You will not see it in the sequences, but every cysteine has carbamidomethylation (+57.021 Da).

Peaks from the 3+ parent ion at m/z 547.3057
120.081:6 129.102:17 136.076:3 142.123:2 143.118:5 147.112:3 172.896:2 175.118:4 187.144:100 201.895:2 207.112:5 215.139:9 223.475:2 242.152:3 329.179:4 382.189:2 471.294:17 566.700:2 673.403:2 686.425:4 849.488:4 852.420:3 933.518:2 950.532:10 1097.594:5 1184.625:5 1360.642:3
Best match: TLGALSFTYSKPVQK
Certainty: 0.99
PTMs: none
Theoretical neutral mass: 1638.8981 Da
Explained intensity: 84%
Bond coverage: 8 of 14
Organism: Nitrososphaera viennensis
Neutral mass: 1638.895 Da
Stretches of unproven order: T1-L2, G3-L5, S10-K11, P12-Q14
Explained peaks: a2 (187.144), y1-18 (129.102), y4 (471.294), y8 (950.532), b2 (215.139), immonium F (120.081), y10 (1184.625), y9 (1097.594), y7 (849.488), y6 (686.425), y1 (147.112), int. LGA (242.152), immonium Y (136.076), y8-17 (933.518)

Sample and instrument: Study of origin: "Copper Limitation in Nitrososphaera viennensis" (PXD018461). Derived from Nitrososphaera viennensis EN76. Sample conditions: strain: EN76; material: cells; treatment: copper limitation (TETA chelator); time: 13 days; extract: TRIzol protein extract. Proteins were cut into peptides with trypsin. The instrument in this experiment was Q Exactive Plus. Where isotope peaks gave a fragment's charge, it was converted to its singly charged m/z.